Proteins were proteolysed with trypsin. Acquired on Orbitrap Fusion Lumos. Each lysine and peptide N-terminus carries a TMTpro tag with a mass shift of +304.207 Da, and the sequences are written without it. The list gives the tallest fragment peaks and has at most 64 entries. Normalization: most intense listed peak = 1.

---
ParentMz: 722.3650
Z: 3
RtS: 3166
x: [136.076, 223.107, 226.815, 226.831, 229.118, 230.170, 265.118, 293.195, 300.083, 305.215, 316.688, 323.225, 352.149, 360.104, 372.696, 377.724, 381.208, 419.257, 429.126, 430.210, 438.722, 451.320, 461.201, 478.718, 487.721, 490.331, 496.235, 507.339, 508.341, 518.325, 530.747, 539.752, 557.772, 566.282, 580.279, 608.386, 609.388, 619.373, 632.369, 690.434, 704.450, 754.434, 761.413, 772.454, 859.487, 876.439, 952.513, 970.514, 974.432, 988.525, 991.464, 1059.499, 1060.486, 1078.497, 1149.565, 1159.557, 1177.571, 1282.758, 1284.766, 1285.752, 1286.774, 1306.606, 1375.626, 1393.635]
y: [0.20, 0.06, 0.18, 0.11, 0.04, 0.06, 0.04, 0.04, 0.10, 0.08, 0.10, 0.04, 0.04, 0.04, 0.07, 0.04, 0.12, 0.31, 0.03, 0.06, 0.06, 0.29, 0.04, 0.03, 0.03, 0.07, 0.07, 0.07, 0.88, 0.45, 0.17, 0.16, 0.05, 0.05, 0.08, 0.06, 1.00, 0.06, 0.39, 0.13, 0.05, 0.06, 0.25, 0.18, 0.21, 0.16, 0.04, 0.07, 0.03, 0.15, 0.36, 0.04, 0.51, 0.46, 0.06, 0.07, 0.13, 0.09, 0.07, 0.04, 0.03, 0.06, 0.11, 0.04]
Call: NVNEDDSVESYTGK, 0.99
Modifications: only the fixed ones
Formula: C79[13C]14H147N19[15N]4O35
Monoisotopic mass: 2164.0781 Da
Precursor error: -2.3 ppm
Cleavages seen: 13 of 13
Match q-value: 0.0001
Precursor neutral mass: 2164.073 Da
Residues whose order the peaks leave open: none
Ions assigned:
- 451.320: y1 +K
- 508.341: y2 +G
- 609.388: y3 +T
- 772.454: y4 +Y
- 859.487: y5 +S
- 988.525: y6 +E
- 419.257: b1 +N
- 518.325: b2 +V
- 632.369: b3 +N
- 761.413: b4 +E
- 876.439: b5 +D
- 991.464: b6 +D
- 1078.497: b7 +S
- 1177.571: b8 +V
- 1306.606: b9 +E
- 1393.635: b10 +S
- 754.434: y4-18
- 377.724: y4-18(2+)
- 970.514: y6-18
- 974.432: b6-17
- 1060.486: b7-18
- 1159.557: b8-18
- 1375.626: b10-18
- 490.331: a2
- 1149.565: a8
- 229.118: internal-VE
- 265.118: internal-YT
- 352.149: internal-SYT
- 360.104: internal-EDD
- 136.076: imm(Y)
- 305.215: cleaved tag